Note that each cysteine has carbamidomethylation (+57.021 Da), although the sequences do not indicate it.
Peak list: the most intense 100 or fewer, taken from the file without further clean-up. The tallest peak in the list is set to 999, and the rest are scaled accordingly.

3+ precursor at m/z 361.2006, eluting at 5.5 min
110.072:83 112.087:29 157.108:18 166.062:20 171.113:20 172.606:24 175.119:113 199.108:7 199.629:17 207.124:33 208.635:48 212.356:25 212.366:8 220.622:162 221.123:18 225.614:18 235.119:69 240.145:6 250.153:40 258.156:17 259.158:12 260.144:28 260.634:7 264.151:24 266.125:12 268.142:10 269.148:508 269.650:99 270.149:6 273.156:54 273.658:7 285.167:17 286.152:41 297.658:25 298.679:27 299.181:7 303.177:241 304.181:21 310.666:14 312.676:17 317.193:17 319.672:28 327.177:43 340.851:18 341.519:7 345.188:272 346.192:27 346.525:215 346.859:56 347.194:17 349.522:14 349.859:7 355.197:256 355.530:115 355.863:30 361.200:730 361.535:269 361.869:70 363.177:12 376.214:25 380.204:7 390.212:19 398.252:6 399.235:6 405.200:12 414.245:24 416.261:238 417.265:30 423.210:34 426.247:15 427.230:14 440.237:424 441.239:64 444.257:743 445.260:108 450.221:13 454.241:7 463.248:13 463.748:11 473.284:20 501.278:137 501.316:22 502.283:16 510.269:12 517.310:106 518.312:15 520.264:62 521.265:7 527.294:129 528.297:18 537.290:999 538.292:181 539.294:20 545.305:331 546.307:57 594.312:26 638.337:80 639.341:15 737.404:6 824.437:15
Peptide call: RTSVTPHQR (prob. 0.99)
Modified residues: none
Formula: C44H76N18O14
Calculated mass: 1080.5788 Da
Mass error: +1.0 ppm
Share of listed intensity explained: 88%
Bonds covered: 8 of 8
From protein: Zinc finger protein 82 homolog (ZFP82, Q8N141)
Location: 154-162
Observed mass: 1080.580 Da
Fragment ions:
m/z 537.290: y4
m/z 444.257: b4
m/z 361.200: prec+++
m/z 269.148: y4++
m/z 440.237: y3
m/z 545.305: b5
m/z 345.188: b3
m/z 361.535: prec+++ 13C
m/z 355.197: prec-H2O+++
m/z 303.177: y2
m/z 416.261: a4
m/z 538.292: y4 13C
m/z 220.622: y3++
m/z 527.294: b5-H2O
m/z 355.530: prec-H2O+++ 13C
m/z 175.119: y1
m/z 445.260: b4 13C
m/z 517.310: a5
m/z 269.650: y4++ 13C
m/z 110.072: H immonium
m/z 638.337: y5
m/z 361.869: prec+++ 13C2
m/z 235.119: int. PH
m/z 441.239: y3 13C
m/z 520.264: y4-NH3
m/z 546.307: b5 13C
m/z 273.156: b5++
m/z 327.177: b3-H2O
m/z 286.152: y2-NH3
m/z 423.210: y3-NH3
m/z 207.124: int. PH-CO
m/z 417.265: a4 13C
m/z 355.863: prec-H2O+++ 13C2
m/z 112.087: R-NH3 immonium
m/z 319.672: y5++
m/z 346.192: b3 13C
m/z 264.151: b5-H2O++
m/z 304.181: y2 13C
m/z 171.113: int. TP-CO
m/z 539.294: y4 13C2
m/z 390.212: b7++
m/z 528.297: b5-H2O 13C
m/z 157.108: y1-H2O
m/z 221.123: y3++ 13C
m/z 258.156: b2
m/z 317.193: a3
m/z 285.167: y2-H2O
m/z 312.676: b6-H2O++
m/z 426.247: b4-H2O
m/z 824.437: y7
m/z 639.341: y5 13C
m/z 518.312: a5 13C
m/z 310.666: y5-H2O++
m/z 427.230: b4-NH3
m/z 463.248: y8++
m/z 363.177: int. PHQ
m/z 266.125: int. HQ
m/z 463.748: y8++ 13C
m/z 199.108: int. TP
m/z 273.658: b5++ 13C
m/z 260.634: y4-NH3++
m/z 521.265: y4-NH3 13C
m/z 454.241: b8++
m/z 270.149: y4++ 13C2
m/z 737.404: y6
m/z 240.145: b2-H2O

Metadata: The sample analysed here came from Homo sapiens. The protein sample was treated with trypsin for digestion. Fragmentation | HCD.